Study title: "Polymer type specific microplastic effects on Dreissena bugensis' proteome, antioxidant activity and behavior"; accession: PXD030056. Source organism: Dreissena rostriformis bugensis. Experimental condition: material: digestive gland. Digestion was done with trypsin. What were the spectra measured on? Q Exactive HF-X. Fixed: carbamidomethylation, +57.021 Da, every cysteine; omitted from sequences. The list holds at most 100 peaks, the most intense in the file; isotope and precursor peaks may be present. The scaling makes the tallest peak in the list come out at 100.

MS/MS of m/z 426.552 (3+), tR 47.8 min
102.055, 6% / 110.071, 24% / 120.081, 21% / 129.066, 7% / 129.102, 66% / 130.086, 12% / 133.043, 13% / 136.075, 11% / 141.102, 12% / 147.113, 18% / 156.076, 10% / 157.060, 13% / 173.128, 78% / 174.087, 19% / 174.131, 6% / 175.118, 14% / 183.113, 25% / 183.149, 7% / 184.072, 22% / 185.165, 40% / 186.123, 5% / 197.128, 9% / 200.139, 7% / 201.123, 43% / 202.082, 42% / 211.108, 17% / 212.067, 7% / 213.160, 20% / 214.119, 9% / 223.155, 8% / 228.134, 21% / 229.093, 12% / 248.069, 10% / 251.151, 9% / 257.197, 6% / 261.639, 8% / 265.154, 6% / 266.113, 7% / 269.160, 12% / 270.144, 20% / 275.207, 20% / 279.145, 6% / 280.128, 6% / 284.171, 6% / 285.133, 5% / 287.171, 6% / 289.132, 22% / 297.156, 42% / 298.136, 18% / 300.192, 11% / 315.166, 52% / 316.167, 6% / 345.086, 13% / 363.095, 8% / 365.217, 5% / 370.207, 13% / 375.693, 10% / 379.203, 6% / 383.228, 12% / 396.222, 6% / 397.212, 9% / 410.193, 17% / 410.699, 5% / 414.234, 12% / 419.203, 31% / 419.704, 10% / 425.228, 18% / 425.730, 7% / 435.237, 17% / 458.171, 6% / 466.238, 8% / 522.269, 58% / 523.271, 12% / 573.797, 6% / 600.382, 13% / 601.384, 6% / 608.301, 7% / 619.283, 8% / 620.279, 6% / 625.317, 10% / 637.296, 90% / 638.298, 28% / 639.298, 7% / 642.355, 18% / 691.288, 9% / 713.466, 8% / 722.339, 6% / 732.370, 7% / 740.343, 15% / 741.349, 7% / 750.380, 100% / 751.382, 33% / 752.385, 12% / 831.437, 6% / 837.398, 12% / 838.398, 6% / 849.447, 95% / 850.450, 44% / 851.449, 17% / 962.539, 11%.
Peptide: NNVIPN(deam)GHFHK - 90%
Chemical formula: C57H84N18O16
Calculated mass: 1276.6313 Da
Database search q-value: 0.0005
What each peak is: y1-H2O (129.102) | y7 2+ (419.203) | imm(H) (110.071) | imm(F) (120.081) | y1 (147.113) | y6 (740.343) | y1-NH3 (130.086) | y7 (837.398) | b2 (229.093) | y5 (625.317) | y7 2+ M+1 (419.704) | b2-NH3 (212.067) | y6 M+1 (741.349) | y7 M+1 (838.398) | y2 (284.171)